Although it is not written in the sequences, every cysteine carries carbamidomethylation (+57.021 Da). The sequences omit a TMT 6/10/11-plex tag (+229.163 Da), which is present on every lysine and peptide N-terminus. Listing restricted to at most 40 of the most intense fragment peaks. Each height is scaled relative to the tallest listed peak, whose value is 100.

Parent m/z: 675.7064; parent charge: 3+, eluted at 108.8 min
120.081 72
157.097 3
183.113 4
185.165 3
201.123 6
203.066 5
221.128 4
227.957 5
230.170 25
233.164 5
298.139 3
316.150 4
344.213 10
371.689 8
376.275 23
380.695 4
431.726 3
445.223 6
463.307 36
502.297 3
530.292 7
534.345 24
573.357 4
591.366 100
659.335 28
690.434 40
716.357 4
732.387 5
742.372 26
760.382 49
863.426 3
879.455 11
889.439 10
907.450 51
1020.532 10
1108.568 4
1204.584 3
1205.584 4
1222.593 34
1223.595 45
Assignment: NWETFISDIVGASK, 99%
PTMs: only the fixed ones; Error: -0.5 ppm; Matched intensity: 93%; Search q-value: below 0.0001; Residues whose order the peaks leave open: S7-D8
Labelled peaks:
376.275,y(1) +K
463.307,y(2) +S
534.345,y(3) +A
591.366,y(4) +G
690.434,y(5) +V
344.213,b(1) +N
530.292,b(2) +W
659.335,b(3) +E
760.382,b(4) +T
907.450,b(5) +F
1020.532,b(6) +I
1222.593,b(8) +SD
573.357,y(4)-H2O
742.372,b(4)-H2O
889.439,b(5)-H2O
1204.584,b(8)-H2O
502.297,a(2)
732.387,a(4)
879.455,a(5)
157.097,internal VG
183.113,internal IS-H2O
201.123,internal IS
203.066,internal SD
298.139,internal ISD-H2O
316.150,internal ISD
120.081,immonium F
230.170,cleaved tag
1205.584,b(8)-H2O iso1
1223.595,b(8) iso1

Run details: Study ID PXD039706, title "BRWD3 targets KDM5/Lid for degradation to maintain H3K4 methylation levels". In terms of species, the sample is from Drosophila melanogaster. Sample details: material: embryos; time: 18-24 h after egg laying; extract: anti-HA immunoprecipitation; mixed conditions: BRWD3-HA IP and Oregon-R control IP, 3 replicates each. Digestion: trypsin. The instrument was Orbitrap Fusion, and the fragmentation method was HCD.